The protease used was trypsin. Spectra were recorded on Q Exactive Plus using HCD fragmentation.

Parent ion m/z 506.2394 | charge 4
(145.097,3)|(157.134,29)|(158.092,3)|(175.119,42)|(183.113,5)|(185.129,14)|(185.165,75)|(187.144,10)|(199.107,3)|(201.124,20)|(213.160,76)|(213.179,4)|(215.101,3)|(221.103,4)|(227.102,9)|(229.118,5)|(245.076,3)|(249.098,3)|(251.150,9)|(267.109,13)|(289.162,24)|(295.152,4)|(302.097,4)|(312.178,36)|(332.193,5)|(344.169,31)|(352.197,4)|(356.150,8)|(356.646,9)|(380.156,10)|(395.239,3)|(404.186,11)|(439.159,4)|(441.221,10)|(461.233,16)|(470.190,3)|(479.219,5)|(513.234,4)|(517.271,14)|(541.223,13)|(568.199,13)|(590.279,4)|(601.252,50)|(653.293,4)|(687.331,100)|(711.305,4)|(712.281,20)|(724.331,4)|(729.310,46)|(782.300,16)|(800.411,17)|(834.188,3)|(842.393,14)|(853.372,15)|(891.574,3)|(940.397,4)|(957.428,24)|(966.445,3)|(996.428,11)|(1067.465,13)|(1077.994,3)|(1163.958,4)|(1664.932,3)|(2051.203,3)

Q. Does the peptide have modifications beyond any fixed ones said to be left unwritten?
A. Yep: carbamidomethylation on C14.

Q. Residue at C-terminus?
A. Residue: arginine (R).

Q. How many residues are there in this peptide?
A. 17 residues long.

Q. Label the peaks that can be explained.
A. 175.119 (y1 +R) | 312.178 (y2 +H) | 441.221 (y3 +E) | 601.252 (y4 +C[Carbamidomethyl]) | 729.310 (y5 +Q) | 842.393 (y6 +I) | 957.428 (y7 +D) | 479.219 (y7^2) | 185.129 (b2 +LA) | 966.445 (b9) | 158.092 (y1-NH3) | 295.152 (y2-NH3) | 711.305 (y5-H2O) | 712.281 (y5-NH3) | 356.150 (y5-H2O^2) | 356.646 (y5-NH3^2) | 940.397 (y7-NH3) | 157.134 (a2) | 302.097 (internal EGD) | 352.197 (internal TLH) | 439.159 (internal HEGD)

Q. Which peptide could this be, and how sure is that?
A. LATLHEGDEVDIQC[Carbamidomethyl]EHR (confidence 99%)